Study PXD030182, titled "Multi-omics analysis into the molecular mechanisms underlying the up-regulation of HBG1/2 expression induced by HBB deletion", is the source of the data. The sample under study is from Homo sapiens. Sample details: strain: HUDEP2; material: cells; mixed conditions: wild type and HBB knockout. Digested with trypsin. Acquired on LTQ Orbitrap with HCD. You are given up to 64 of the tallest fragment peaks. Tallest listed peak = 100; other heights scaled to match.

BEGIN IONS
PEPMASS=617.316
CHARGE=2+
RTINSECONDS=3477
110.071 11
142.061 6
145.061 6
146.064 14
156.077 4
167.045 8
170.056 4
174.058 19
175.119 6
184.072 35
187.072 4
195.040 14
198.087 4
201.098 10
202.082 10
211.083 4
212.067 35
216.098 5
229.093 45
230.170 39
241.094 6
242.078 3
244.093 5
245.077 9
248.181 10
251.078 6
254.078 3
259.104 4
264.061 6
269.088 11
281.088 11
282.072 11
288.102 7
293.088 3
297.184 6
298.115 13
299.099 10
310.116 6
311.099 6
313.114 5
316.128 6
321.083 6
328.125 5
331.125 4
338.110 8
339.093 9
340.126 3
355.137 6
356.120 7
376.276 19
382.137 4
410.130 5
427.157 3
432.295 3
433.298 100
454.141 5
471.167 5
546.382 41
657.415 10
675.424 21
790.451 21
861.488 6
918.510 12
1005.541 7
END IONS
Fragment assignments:
  433.30 y2
  229.09 b2
  546.38 y3
  230.17 intact tag
  184.07 NS-18 internal
  212.07 b2-17
  675.42 y4
  790.45 y5
  376.28 y1
  298.12 b3-18
  918.51 y7
  657.42 y4-18
  299.10 b3-17
  202.08 NS internal
  201.10 a2
  245.08 DE internal
  1005.54 y8
  356.12 b4-17
  355.14 b4-18
  861.49 y6
  145.06 SG internal
  241.09 NSG-18 internal
  316.13 b3
  244.09 GAD internal
  216.10 SGA internal
  331.13 SGAD internal
  259.10 NSG internal
  211.08 b2-18
  187.07 AD internal
  198.09 SGA-18 internal
  427.16 b5-17
Ranked matches:
1. NNSGADEIGK[TMT6plex] (0.99)
Modified residues: a TMT 6/10/11-plex tag on K10 | Monoisotopic mass: 1232.6200 Da | Matched intensity: 68% | Bond coverage: 8 of 9 | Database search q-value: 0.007 | Source protein: DAZ-associated protein 1 (DAZAP1, Q96EP5) | Residues: 2-11 | Taxon: Homo sapiens | Observed mass: 1232.617 Da | Order not shown by the fragments: none